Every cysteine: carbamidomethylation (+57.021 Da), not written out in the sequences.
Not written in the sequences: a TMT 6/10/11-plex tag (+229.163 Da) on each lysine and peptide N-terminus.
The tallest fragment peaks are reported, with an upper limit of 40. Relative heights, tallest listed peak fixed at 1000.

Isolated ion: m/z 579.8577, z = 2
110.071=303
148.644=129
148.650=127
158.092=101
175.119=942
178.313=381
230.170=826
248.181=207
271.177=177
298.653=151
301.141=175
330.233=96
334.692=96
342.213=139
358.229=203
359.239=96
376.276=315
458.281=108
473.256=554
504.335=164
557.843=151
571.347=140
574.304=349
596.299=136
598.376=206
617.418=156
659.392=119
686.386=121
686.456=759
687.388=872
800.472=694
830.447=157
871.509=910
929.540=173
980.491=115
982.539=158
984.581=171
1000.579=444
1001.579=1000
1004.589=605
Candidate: QDTIIAIR
ID confidence: confident, 99%
Could also be: nothing close
Chemical formula: C48[13C]4H92N13[15N]O15; Calculated monoisotopic mass: 1157.6971 Da; Precursor error: +3.2 ppm; Intensity explained: 55%; Bonds covered: 7 of 7; Neutral mass: 1157.701 Da
Interpreted peaks: y1-NH3 = 158.092; y1 = 175.119; intact tag = 230.170; y2-NH3 = 271.177; a1 = 330.233; y3-NH3 = 342.213; b1 = 358.229; y3 = 359.239; b2 = 473.256; p-NH3++ = 571.347; b3 = 574.304; a4 = 659.392; y6 = 686.456; b4 = 687.388; b5 = 800.472; b6 = 871.509

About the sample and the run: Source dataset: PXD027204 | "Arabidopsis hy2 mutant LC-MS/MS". Species: Arabidopsis thaliana. Sample conditions: strain: Col-4; material: seedlings; genotype: wild type; medium: half-strength Murashige and Skoog, 1% sucrose, agar; fraction: 5. Protease used: trypsin. Fragment spectra were generated by HCD and measured on Orbitrap Fusion Lumos.